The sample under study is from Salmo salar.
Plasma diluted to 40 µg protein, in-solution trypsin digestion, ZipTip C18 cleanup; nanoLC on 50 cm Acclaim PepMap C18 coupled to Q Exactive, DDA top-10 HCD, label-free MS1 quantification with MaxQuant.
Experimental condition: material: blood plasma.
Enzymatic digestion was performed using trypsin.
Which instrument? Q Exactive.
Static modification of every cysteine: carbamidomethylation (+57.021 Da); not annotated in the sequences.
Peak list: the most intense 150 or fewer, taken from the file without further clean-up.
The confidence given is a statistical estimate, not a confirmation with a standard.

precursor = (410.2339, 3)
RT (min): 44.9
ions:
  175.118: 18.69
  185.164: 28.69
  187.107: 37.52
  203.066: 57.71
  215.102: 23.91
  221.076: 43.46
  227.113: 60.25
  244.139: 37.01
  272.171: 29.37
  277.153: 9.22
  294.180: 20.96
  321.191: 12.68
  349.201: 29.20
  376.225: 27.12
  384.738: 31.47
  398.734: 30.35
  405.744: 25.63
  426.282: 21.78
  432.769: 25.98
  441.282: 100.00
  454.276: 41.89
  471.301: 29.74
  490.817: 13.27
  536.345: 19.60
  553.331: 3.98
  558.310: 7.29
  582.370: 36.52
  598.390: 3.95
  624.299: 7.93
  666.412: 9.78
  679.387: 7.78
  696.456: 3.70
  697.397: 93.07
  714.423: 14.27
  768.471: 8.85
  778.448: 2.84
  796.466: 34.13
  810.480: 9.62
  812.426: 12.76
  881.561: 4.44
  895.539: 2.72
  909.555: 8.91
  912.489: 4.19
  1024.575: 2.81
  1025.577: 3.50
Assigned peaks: y2 +DS (221.076); b2 +SR (244.139); b4 +PL (454.276); b5 +K (582.370); b6 +D (697.397); b6^2 (349.201); b7 +V (796.466); b7^2 (398.734); b8 +L (909.555); y2-H2O (203.066); b2-NH3 (227.113); b6-H2O (679.387); b7-H2O (778.448); a4 (426.282); a7 (768.471); DV-CO internal (187.107); DV internal (215.102); PLKDV internal (553.331); PLKDVL internal (666.412)
Likeliest peptide: SRPLKDVLVDS
Probability: 99%
Modified residues: none
Error: -2.0 ppm
Intensity explained: 56%
Backbone bonds with an ion: 7 of 10
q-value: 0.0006
Organism: Salmo salar
Measured neutral mass: 1227.680 Da
Specificity: one end was not made by the enzyme
Order not fixed by the main ion series: S1-R2, P3-L4, D10-S11